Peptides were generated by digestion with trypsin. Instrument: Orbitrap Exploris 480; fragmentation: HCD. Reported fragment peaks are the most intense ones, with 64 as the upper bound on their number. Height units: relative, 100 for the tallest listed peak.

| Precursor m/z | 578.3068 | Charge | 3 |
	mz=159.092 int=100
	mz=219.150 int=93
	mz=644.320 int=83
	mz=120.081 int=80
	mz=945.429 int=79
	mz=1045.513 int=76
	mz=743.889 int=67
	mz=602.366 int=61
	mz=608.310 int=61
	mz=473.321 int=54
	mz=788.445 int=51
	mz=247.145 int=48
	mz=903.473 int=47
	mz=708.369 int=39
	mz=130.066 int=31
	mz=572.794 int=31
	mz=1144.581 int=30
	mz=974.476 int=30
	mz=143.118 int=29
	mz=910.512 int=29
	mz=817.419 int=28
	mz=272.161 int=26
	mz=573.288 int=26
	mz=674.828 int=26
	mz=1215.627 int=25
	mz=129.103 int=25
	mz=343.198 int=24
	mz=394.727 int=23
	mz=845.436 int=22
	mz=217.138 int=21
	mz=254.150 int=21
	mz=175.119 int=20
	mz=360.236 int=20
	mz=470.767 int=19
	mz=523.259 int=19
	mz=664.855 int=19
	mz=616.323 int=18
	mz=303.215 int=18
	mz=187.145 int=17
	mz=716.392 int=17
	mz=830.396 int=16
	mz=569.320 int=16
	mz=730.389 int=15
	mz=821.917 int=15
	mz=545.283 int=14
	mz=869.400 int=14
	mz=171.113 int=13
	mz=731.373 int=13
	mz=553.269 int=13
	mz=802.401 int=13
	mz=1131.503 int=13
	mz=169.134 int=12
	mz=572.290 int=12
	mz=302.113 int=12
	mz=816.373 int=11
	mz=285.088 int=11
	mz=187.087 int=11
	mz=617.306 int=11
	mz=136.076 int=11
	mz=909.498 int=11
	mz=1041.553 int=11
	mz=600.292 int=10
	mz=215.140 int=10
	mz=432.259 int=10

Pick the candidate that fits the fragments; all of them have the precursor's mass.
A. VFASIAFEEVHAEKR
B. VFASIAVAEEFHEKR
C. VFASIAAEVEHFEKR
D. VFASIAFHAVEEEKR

Candidate B. Matched b and y fragment ions: 12 for A, 18 for B, 14 for C and 12 for D.

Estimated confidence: very strong
Annotated peaks: 219.150 -> a2; 120.081 -> immonium F; 1045.513 -> y8; 743.889 -> y13^2; 608.310 -> y10^2; 247.145 -> b2; 708.369 -> y12^2; 572.794 -> y9^2; 1144.581 -> y9; 974.476 -> y7; 143.118 -> int(AV-28); 817.419 -> y14^2; 272.161 -> int(ASI); 1215.627 -> y10; 343.198 -> int(ASIA); 845.436 -> y6; 254.150 -> int(ASI-18); 175.119 -> y1; 523.259 -> y8^2; 664.855 -> y11^2; 303.215 -> y2; 716.392 -> y5; 569.320 -> y4; 545.283 -> y14^3; 171.113 -> int(AV); 432.259 -> y3
Likely also present: MRSPTAWDWELGRK, 3+, precursor 578.30. Ions: 360.236 -> y3; 473.321 -> y4; 573.288 -> b5; 602.366 -> y5; 644.320 -> b6; 788.445 -> y6; 830.396 -> b7; 903.473 -> y7; 945.429 -> b8; 1131.503 -> b9